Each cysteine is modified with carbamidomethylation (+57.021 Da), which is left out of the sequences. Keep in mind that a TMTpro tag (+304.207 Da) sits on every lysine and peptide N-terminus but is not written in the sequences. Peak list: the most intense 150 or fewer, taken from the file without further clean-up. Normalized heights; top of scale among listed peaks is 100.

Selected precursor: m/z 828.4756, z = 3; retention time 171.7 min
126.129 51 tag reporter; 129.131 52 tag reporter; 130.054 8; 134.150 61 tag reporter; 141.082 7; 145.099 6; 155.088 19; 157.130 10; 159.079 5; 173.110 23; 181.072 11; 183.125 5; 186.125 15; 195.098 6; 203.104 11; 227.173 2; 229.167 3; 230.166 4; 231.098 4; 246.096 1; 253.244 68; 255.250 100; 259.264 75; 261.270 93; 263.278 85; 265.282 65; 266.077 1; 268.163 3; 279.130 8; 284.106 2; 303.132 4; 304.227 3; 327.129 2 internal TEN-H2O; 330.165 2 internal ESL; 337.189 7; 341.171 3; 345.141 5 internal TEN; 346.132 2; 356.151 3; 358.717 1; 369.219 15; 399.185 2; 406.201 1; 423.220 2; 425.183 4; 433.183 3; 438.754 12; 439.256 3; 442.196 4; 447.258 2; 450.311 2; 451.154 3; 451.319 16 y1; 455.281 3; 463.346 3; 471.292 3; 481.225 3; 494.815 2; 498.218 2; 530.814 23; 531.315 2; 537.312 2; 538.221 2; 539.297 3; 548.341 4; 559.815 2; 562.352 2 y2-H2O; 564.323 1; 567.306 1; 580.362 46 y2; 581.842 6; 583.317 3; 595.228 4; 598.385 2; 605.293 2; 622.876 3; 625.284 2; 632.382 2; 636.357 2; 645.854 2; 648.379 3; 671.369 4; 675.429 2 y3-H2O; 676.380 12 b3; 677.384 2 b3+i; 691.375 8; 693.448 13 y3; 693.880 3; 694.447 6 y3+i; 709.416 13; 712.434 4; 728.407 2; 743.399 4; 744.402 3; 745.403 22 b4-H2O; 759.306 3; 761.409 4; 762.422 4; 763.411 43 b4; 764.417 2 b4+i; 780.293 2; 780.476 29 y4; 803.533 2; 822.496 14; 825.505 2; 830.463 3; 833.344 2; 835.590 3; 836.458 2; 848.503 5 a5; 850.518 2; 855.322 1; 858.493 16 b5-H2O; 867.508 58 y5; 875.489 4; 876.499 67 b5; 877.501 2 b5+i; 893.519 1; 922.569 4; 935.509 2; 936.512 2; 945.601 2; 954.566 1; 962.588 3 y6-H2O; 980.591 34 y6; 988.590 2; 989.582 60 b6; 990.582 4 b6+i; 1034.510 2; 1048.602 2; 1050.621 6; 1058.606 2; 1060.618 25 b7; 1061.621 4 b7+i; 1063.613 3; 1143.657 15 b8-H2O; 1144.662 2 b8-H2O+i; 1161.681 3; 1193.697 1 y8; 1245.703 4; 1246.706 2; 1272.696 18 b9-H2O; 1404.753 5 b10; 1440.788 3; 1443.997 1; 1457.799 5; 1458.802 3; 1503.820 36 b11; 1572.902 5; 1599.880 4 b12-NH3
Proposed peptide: LEESLLATENVISSLEK
Assignment confidence: 0.99
Molecular formula: C97[13C]14H189N21[15N]4O37 | Monoisotopic mass: 2482.4027 Da | Precursor error: +0.9 ppm | Share of listed intensity explained: 43% | Bond coverage: 13 of 16 | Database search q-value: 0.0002 | Precursor neutral mass: 2482.405 Da

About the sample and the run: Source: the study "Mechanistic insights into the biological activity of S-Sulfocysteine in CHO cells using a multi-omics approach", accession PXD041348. Source organism: Cricetulus griseus. Conditions of this sample: run type: fraction series; strain: CHO-K1 GS; material: cells; extract: tryptic peptides, high pH reversed-phase fraction; fraction: fraction 3. Proteolytic enzyme: trypsin. Spectra were acquired on timsTOF Pro.